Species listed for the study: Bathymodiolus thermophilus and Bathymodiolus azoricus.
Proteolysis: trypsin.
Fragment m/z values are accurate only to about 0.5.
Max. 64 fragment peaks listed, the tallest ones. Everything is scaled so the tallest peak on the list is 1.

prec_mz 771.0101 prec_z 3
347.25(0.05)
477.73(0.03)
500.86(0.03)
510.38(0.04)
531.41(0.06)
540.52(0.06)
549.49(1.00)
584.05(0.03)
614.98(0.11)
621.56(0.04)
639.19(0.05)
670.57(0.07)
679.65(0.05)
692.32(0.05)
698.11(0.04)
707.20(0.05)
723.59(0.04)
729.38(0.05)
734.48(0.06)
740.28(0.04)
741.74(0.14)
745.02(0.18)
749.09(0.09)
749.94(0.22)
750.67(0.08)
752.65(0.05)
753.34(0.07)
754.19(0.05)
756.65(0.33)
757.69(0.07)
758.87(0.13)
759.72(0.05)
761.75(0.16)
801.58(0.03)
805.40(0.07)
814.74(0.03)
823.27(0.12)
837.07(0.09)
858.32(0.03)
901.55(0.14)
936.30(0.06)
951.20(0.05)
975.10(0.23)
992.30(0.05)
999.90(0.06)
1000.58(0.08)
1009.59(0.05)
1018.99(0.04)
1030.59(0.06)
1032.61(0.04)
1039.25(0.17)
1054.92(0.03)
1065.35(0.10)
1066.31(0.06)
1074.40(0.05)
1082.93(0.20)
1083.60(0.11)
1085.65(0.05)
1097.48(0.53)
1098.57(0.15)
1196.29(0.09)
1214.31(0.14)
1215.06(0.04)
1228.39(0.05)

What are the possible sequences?
M[+15.9949]SQFEALMEMPPFEDHVEK
How sure: 99%
Other candidates: none in contention

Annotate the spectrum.
b(4) (510.38) | y(9)++ (549.49) | y(10)++ (614.98) | b(5) (639.19) | b(6)-H2O (692.32) | y(12)++ (745.02) | y(6) (756.65) | y(6) isotope (757.69) | y(13)++ (801.58) | b(7)-H2O (805.40) | b(7) (823.27) | y(14)++ (837.07) | y(15)++ (901.55) | y(16)++ (975.10) | y(8) (1000.58) | y(17)++ (1039.25) | b(18)++ or y(18)++ (1082.93) | y(9) (1097.48) | y(9) isotope (1098.57) | b(10) (1214.31)